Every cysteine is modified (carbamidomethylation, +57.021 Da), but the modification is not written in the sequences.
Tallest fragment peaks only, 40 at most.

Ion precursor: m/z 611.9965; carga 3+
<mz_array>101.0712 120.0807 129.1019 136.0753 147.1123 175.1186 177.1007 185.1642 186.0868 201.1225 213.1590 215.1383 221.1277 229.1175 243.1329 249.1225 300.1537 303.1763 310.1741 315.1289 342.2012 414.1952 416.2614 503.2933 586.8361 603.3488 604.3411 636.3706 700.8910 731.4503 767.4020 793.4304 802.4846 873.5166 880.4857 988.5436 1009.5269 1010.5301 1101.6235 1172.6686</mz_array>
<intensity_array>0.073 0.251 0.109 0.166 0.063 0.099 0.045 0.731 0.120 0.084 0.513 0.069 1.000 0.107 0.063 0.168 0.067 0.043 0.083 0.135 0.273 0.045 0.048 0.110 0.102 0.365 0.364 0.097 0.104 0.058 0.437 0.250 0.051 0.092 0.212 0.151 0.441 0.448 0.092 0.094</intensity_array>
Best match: TFGQEVALDAAKPPVYK (99%)
Share of listed intensity explained: 50%
Bonds covered: 12 of 16
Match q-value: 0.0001
Species: Marchantia polymorpha
Residues whose order the peaks leave open: T1-F2, G3-Q4, P13-V15
Interpreted peaks: 147.1123 y1 +K; 310.1741 y2 +Y; 603.3488 y5 +PPV; 731.4503 y6 +K; 802.4846 y7 +A; 873.5166 y8 +A; 988.5436 y9 +D; 1101.6235 y10 +L; 1172.6686 y11 +A; 586.8361 y11^2; 636.3706 y12^2 +V; 700.8910 y13^2 +E; 793.4304 y15^2 +GQ; 249.1225 b2 +TF; 129.1019 y1-H2O; 221.1277 a2; 186.0868 int. GQ; 201.1225 int. EV-CO; 229.1175 int. EV; 300.1537 int. EVA; 315.1289 int. GQE; 414.1952 int. GQEV; 101.0712 imm(Q); 120.0807 imm(F); 136.0753 imm(Y)

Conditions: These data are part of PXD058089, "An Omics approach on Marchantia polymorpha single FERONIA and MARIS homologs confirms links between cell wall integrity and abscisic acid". The sample originates from Marchantia polymorpha. The sample: run type: fraction series; material: thallus with rhizoids; pooled conditions: Tak-1, Tak-2, Mpfer-1, Mpmri-1; extract: strong cation exchange fractionation; fraction: SCX fraction 7. The proteins were cleaved with trypsin. Instrument and fragmentation method: Q Exactive Plus, HCD.